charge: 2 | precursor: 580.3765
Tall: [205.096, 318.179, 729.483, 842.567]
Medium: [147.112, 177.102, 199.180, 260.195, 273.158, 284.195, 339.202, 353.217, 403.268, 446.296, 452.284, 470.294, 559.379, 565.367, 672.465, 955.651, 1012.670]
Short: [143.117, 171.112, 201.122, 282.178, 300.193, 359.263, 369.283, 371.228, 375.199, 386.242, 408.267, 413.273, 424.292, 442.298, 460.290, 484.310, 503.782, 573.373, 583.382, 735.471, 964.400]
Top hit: FGLLGLLSVIK (99%)
Monoisotopic mass: 1158.7376 Da; Precursor error: +0.7 ppm; Intensity explained: 80%; Residues the ladder does not order: none
Annotation: 147.112 -> y1+ | 260.195 -> y2+ | 359.263 -> y3+ | 446.296 -> y4+ | 559.379 -> y5+ | 672.465 -> y6+ | 729.483 -> y7+ | 842.567 -> y8+ | 955.651 -> y9+ | 1012.670 -> y10+ | 205.096 -> b2+ | 318.179 -> b3+ | 413.273 -> y8-NH3++ | 177.102 -> a2+ | 143.117 -> internal-GL-CO | 171.112 -> internal-GL | 201.122 -> internal-LS | 282.178 -> internal-LSV-H2O | 284.195 -> internal-GLL | 300.193 -> internal-LSV | 371.228 -> internal-GLLS

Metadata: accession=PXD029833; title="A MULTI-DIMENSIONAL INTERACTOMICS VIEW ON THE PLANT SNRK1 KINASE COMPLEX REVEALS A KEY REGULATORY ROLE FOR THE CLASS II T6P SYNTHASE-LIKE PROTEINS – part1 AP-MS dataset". Sampled organism(s): Arabidopsis thaliana. For digestion, trypsin was used.